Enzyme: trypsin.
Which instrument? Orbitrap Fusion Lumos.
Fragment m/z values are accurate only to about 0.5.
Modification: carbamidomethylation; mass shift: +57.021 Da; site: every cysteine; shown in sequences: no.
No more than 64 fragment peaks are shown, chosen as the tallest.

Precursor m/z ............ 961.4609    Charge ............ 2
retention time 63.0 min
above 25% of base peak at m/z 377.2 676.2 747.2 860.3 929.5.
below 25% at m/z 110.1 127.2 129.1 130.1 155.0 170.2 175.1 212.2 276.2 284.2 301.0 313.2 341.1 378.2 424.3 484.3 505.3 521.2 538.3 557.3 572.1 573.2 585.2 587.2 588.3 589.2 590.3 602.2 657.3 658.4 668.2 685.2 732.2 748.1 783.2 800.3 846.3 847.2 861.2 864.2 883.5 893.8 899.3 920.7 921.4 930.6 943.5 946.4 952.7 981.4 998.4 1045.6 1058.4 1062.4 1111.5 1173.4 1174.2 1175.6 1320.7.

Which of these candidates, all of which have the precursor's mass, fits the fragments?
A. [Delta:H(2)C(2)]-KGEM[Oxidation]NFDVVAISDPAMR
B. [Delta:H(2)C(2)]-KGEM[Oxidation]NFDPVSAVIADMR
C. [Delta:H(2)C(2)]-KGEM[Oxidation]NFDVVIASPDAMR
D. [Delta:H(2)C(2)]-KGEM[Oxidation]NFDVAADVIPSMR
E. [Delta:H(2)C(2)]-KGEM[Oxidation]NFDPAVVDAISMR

Answer C: [Delta:H(2)C(2)]-KGEM[Oxidation]NFDVVIASPDAMR.

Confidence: fairly high
Fragment annotation: 127.2 a1; 155.0 b1; 175.1 y1; 313.2 a3; 341.1 b3; 377.2 y3; 378.2 y3 isotope; 572.1 y5-NH3; 585.2 b5-NH3; 587.2 y11 2+; 589.2 y5; 590.3 y5 isotope; 602.2 b5; 676.2 y6; 732.2 b6-NH3; 747.2 y7; 748.1 y7 isotope; 846.3 b7-H2O; 860.3 y8; 861.2 y8 isotope; 864.2 b7; 946.4 b8-NH3; 952.7 prec-H2O 2+; 1058.4 y10; 1062.4 b9; 1173.4 y11; 1175.6 b10; 1320.7 y12